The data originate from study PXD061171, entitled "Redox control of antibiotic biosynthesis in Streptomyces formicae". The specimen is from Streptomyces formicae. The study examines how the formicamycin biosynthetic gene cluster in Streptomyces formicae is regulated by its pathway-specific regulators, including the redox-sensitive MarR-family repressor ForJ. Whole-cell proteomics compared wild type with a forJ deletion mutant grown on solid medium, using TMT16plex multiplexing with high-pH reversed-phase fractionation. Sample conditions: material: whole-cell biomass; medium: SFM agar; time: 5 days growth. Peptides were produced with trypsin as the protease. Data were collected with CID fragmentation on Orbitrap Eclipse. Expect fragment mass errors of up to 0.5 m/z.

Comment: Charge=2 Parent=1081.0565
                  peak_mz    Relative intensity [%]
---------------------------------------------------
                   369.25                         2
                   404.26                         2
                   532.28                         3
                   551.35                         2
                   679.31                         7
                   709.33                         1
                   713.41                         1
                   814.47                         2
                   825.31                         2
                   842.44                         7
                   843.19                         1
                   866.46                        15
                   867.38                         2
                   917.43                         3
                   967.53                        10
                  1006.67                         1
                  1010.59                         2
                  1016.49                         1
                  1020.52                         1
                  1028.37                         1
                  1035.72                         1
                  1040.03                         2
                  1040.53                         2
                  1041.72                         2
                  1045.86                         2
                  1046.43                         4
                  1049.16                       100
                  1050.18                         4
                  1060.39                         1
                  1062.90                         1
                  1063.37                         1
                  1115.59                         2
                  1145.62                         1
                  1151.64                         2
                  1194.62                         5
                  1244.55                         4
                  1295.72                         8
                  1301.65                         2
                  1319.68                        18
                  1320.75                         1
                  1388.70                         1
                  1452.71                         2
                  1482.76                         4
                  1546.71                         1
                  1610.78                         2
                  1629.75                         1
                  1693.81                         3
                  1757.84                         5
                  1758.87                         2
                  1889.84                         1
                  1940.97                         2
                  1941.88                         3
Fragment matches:
  713.41 y7
  917.43 y9 +GM(ox)
  1046.43 y10 +E
  1452.71 y13 +C(cam)FV
  1757.84 y16 +FSA
  404.26 b1 +(tmtpro)-V
  551.35 b2 +F
  1016.49 b6
  1115.59 b7 +V
  1244.55 b8 +E
  1301.65 b9 +G
  842.44 y8-H2O
Call: (tmtpro)-VFSAC(cam)FVEGM(ox)GASLLPR (prob. 90%)
PTMs: a TMTpro tag on the N-terminus, carbamidomethylation on C5 and oxidation on M10
Theoretical neutral mass: 2160.1032 Da
Share of listed intensity explained: 14%
From protein: Monooxygenase (KY5_6676, A0A291QJQ1)
Protein positions: 212-228